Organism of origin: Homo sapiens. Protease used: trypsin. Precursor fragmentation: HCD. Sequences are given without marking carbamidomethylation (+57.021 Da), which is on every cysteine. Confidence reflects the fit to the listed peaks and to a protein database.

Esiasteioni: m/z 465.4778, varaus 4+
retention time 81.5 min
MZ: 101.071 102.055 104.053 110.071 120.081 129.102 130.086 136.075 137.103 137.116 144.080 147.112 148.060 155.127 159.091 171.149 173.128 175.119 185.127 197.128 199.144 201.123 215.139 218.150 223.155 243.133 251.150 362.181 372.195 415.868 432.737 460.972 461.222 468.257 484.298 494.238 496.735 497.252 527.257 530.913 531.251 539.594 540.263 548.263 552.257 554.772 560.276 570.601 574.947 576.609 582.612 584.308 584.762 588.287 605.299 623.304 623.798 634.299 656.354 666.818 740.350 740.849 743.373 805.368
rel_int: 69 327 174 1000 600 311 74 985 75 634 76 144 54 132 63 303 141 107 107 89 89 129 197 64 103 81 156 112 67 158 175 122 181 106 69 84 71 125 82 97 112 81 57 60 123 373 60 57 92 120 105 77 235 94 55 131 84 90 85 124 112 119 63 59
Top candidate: HLEFSHDQ[+0.9840]YRELQR
Estimated confidence: good
Other candidates: HLEFSHDQYRELQ[+0.9840]R (speculative)
Positional isomers that this scan does not fully resolve.
Chemical formula: C81H119N25O26 | Calculated mass: 1857.8758 Da | Explained intensity: 53% | Bonds covered: 8 of 13 | Neutral mass: 1857.882 Da
Peaks accounted for (best match):
mz,ion
101.071,immonium Q
102.055,immonium E
110.071,immonium H
120.081,immonium F
136.075,immonium Y
175.119,y1
215.139,internal-LE-28
223.155,a2
243.133,internal-LE
251.150,b2
362.181,b3-18
415.868,y9^3
432.737,y6^2
460.972,precursor-18^4
461.222,precursor-17^4
497.252,y7^2
527.257,b4
554.772,y8^2
623.304,y9^2
666.818,y10^2
740.350,y11^2
740.849,y11^2 M+1